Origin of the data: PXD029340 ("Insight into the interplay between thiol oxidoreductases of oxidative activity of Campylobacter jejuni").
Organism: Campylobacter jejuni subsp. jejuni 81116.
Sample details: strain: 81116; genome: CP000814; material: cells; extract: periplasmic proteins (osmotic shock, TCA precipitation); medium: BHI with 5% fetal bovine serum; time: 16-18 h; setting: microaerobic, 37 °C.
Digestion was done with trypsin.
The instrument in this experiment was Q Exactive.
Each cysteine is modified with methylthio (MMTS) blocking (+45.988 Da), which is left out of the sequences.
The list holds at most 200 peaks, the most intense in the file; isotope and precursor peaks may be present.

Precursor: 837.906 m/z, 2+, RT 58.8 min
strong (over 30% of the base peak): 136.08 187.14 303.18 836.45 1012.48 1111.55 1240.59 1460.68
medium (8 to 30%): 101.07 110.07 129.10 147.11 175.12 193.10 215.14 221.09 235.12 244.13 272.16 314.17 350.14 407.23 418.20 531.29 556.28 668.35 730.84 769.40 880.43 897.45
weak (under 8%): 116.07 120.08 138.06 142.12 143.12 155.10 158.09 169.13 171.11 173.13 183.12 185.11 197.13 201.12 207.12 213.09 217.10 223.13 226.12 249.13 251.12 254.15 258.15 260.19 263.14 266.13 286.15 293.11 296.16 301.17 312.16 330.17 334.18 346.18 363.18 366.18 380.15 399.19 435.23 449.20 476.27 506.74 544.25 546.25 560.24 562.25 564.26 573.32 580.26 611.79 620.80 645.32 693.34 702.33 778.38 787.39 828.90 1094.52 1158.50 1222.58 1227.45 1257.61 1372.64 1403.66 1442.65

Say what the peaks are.
101.07 (imm(Q)), 110.07 (imm(H)), 136.08 (imm(Y)), 143.12 (internal-LG-CO), 158.09 (y1-NH3), 171.11 (internal-LG), 175.12 (y1), 187.14 (a2), 193.10 (internal-GY-CO), 197.13 (b2-H2O), 215.14 (b2), 221.09 (internal-GY), 254.15 (b3-H2O), 272.16 (b3), 286.15 (y2-NH3), 293.11 (internal-YE), 303.18 (y2), 334.18 (internal-LGY), 350.14 (internal-GYE), 366.18 (internal-HID), 407.23 (a4), 418.20 (y3), 435.23 (b4), 506.74 (y8^2), 531.29 (y4), 546.25 (b5-H2O), 556.28 (y9^2), 564.26 (b5), 611.79 (y10-H2O^2), 620.80 (y10^2), 645.32 (b6-H2O), 668.35 (y5), 702.33 (y11^2), 730.84 (y12^2), 769.40 (y6), 787.39 (y13^2), 828.90 (precursor-H2O^2), 880.43 (y7-NH3), 897.45 (y7), 1012.48 (y8), 1094.52 (y9-NH3), 1111.55 (y9), 1222.58 (y10-H2O), 1240.59 (y10), 1257.61 (b11), 1372.64 (b12), 1403.66 (y11), 1442.65 (y12-H2O), 1460.68 (y12)

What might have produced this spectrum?
#1 TLGYEVDQTHIDQR (near certain)

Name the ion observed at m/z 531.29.
m/z 531.29 is identified as y4, representing the last 4 residues (IDQR), charge 1+.

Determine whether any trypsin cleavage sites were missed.
Missed cleavages: none.

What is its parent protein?
Flavodoxin family protein (BOI94_07565, A0A5T1IBT2), residues 34 to 47 (not unique: other genes encoding it, 2).